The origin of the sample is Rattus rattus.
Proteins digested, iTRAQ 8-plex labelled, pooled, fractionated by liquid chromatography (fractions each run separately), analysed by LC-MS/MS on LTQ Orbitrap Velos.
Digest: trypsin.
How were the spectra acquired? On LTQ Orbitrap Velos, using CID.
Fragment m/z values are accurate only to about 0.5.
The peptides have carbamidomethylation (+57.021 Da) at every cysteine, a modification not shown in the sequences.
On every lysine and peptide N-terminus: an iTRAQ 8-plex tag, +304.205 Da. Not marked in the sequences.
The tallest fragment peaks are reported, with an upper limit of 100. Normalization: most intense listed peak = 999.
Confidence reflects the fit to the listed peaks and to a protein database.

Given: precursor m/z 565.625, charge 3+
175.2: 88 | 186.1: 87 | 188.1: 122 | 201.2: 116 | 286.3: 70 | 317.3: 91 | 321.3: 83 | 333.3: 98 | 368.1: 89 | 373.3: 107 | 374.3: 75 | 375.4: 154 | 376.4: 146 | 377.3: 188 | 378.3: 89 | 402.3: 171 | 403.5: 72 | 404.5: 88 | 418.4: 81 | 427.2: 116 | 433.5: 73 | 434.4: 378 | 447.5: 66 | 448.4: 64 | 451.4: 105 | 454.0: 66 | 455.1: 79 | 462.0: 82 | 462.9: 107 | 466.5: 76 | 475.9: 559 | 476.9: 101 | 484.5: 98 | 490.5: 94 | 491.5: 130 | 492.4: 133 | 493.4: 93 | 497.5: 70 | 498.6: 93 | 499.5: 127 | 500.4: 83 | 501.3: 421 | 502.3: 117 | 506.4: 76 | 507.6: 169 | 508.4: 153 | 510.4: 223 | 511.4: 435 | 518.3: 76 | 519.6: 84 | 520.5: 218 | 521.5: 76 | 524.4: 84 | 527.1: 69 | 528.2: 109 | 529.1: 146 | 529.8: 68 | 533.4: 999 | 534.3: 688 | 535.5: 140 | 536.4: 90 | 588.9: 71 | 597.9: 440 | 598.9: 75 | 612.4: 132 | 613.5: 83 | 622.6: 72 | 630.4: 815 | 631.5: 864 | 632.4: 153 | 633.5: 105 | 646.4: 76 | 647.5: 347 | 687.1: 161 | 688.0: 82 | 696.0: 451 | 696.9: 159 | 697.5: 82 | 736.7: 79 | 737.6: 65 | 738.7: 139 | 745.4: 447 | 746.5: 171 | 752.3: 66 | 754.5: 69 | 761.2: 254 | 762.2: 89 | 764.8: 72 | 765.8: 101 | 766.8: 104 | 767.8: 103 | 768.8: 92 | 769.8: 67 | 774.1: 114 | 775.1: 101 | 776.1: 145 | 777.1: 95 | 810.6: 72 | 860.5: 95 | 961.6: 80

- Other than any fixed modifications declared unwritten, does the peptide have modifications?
  No, none.

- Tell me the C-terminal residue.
  Arginine [R].

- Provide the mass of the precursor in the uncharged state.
  Mass (neutral) 1693.853 Da, computed as (m/z − 1.00728) × 3.

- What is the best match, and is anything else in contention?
  EGSRTDDEVVQR (0.99)

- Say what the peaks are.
  y(1) 175.2 | y(2)-NH3 286.3 | y(6)++ or y(9)+++ 373.3 | y(3) 402.3 | b(5)++ 418.4 | b(1) 434.4 | b(6)++ 475.9 | y(4) 501.3 | y(4) iso1 502.3 | b(7)++ 533.4 | b(8)-H2O++ 588.9 | b(8)++ 597.9 | y(5)-H2O 612.4 | y(5) 630.4 | y(11)++ 631.5 | b(9)++ 647.5 | y(6) 745.4 | y(6) iso1 746.5 | b(11)++ 761.2 | y(7) 860.5 | y(8) 961.6

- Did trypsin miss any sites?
  n = 1; after R4.

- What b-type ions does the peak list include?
  b1, b5, b6, b7, b8, b9 and b11.

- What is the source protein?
  Endoplasmin (Hsp90b1, Q66HD0, Rattus norvegicus), residues 40 to 51.